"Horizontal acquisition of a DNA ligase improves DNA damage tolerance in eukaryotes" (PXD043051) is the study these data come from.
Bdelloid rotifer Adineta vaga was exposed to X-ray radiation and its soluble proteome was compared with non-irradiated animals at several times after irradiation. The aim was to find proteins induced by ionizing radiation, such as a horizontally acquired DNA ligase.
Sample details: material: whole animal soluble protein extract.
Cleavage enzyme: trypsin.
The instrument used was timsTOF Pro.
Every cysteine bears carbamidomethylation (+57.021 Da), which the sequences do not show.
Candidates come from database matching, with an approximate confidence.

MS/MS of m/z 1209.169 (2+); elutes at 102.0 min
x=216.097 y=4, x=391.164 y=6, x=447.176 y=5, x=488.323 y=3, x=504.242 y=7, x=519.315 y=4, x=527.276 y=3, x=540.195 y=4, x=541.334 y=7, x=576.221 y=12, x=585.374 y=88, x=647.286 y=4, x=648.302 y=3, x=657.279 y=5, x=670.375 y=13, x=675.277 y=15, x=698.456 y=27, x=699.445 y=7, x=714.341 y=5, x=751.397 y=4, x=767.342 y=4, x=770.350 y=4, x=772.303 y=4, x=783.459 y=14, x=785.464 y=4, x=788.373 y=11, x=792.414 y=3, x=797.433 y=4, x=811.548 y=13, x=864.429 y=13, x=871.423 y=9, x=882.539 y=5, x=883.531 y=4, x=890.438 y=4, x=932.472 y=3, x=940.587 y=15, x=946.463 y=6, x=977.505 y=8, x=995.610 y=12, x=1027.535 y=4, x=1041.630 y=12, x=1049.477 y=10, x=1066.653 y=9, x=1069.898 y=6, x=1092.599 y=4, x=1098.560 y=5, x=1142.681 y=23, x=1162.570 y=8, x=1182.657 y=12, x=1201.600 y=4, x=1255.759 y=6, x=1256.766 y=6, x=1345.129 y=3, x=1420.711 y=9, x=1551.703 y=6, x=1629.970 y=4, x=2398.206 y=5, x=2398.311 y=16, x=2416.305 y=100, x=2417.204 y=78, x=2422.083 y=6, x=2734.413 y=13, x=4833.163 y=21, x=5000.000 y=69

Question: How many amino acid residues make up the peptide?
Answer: 21 residues long.

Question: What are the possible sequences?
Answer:
1) TDETEVINFLLTTEIIPLSLR: almost certain, 99%

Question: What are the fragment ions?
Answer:
m/z 447.176: b4
m/z 488.323: y4
m/z 576.221: b5
m/z 585.374: y5
m/z 647.286: a6
m/z 657.279: b6-H2O
m/z 675.277: b6
m/z 698.456: y6
m/z 770.350: b7-H2O
m/z 788.373: b7
m/z 811.548: y7
m/z 940.587: y8
m/z 1041.630: y9
m/z 1049.477: b9
m/z 1092.599: y19-NH3(2+)
m/z 1142.681: y10
m/z 1162.570: b10
m/z 1255.759: y11
m/z 1256.766: y11+i
m/z 1629.970: y14

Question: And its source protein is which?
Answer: CCR4-NOT transcription complex subunit 9 (EDS130_LOCUS7540, A0A814U495, Adineta ricciae), residues 192 to 212; number of other genes with the same peptide: 6.